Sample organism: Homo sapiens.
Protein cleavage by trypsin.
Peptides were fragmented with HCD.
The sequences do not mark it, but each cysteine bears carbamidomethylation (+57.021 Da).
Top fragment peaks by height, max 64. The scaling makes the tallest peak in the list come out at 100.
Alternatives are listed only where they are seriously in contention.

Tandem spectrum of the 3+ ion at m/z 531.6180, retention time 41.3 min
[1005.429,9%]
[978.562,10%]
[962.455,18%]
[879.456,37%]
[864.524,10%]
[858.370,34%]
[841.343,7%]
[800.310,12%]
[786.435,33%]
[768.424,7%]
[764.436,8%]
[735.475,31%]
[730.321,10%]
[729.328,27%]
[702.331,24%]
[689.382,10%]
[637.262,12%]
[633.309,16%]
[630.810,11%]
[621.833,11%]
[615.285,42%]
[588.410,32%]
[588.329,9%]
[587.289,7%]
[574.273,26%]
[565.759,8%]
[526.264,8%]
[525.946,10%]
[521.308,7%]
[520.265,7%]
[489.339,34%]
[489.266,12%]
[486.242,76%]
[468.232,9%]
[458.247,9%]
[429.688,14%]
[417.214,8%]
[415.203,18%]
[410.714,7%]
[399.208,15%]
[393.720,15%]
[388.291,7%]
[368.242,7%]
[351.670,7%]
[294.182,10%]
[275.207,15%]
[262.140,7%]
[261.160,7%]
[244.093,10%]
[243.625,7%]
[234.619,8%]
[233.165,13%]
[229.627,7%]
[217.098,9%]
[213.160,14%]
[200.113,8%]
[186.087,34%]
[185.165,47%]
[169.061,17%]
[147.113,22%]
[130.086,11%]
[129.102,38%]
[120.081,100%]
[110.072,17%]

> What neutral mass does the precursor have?
The m/z less the proton mass (1.00728), all multiplied by 3, is 1591.832 Da.

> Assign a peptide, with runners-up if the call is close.
[Carbamyl]-RTNAENEFVTIKK
Reliability: 99%

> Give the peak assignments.
147.11	y1
275.21	y2
388.29	y3
489.34	y4
588.41	y5
735.48	y6
368.24	y6^2+
864.52	y7
978.56	y8
200.11	b1
415.20	b3
486.24	b4
243.63	b4^2+
615.29	b5
729.33	b6
858.37	b7
429.69	b7^2+
129.10	y1-H2O
130.09	y1-NH3
468.23	b4-H2O
234.62	b4-H2O^2+
841.34	b7-NH3
458.25	a4
587.29	a5
525.95	p-NH3^3+
186.09	internal-NA
244.09	internal-EN
120.08	imm F

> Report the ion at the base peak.
The m/z 120.081 peak is imm F, meaning the immonium ion of phenylalanine.

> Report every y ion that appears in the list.
y1, y2, y3, y4, y5, y6, y7 and y8.

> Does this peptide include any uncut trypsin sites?
2 (after R1 and K12).

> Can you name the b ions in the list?
b1, b3, b4, b5, b6 and b7.